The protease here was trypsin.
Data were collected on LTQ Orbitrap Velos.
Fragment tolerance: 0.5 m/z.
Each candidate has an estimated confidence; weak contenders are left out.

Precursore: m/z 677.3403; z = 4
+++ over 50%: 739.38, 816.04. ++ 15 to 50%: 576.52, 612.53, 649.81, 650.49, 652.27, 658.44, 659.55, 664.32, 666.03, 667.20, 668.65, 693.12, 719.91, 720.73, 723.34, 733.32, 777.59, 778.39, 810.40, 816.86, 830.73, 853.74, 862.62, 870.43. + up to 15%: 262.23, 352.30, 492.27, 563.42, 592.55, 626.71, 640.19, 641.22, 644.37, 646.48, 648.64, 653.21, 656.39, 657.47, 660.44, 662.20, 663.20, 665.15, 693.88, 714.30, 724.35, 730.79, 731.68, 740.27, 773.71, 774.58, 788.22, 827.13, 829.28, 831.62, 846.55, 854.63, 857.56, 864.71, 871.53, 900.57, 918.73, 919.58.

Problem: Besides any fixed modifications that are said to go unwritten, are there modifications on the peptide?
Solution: No modifications to list.

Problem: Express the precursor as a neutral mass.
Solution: From (m/z − 1.00728) × 4 we get 2705.332 Da.

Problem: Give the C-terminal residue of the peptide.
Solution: V, valine.

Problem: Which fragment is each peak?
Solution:
y3 +PHV: 352.30
y5 +YH: 652.27
y6 +A: 723.34
y7 +F: 870.43
y15^2+: 788.22
y21^3+: 739.38
y22^3+ +D: 777.59
y23^3+ +D: 816.04
b2 +FN: 262.23
b16^2+: 827.13
b17^2+ +A: 862.62
b4 or y8^2+: 492.27
y6 iso1: 724.35
y7 iso1: 871.53

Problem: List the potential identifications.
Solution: FNDDGPILFIHTGGAPALFAYHPHV
Estimated confidence: secure, 99%
Other candidates: none found

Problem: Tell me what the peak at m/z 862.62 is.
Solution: The ion b17^2+ accounts for m/z 862.62: the first 17 residues (FNDDGPILFIHTGGAPA), charge 2+.

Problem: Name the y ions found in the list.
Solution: y3, y5, y6, y7, y15, y21, y22 and y23.